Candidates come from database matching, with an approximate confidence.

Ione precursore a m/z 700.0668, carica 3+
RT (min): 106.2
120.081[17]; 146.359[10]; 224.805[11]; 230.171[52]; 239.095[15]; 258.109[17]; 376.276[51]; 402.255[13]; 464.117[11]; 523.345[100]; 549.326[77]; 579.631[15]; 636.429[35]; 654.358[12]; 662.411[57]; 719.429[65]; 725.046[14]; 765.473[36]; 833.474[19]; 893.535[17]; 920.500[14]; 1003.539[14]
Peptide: [TMT6plex]-ATFIGNSTAIQELFK[TMT6plex]
Probability correct: 99%
Other contenders: -
Formula: C91[13C]8H158N20[15N]2O27 | Calculated mass: 2097.1876 Da | Explained intensity: 87% | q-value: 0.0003
Annotated peaks: 120.081 = F immonium, 230.171 = intact tag, 258.109 = internal QE, 376.276 = y1, 402.255 = b2, 523.345 = y2, 549.326 = b3, 636.429 = y3, 662.411 = b4, 719.429 = b5, 765.473 = y4, 833.474 = b6, 893.535 = y5, 920.500 = b7, 1003.539 = b8-H2O

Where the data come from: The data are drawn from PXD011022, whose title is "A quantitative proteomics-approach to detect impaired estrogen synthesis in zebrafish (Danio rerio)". Species sampled: Danio rerio. Sample conditions: material: testis; time: 21 days exposure. Cleaved with trypsin. What were the spectra measured on? Q Exactive.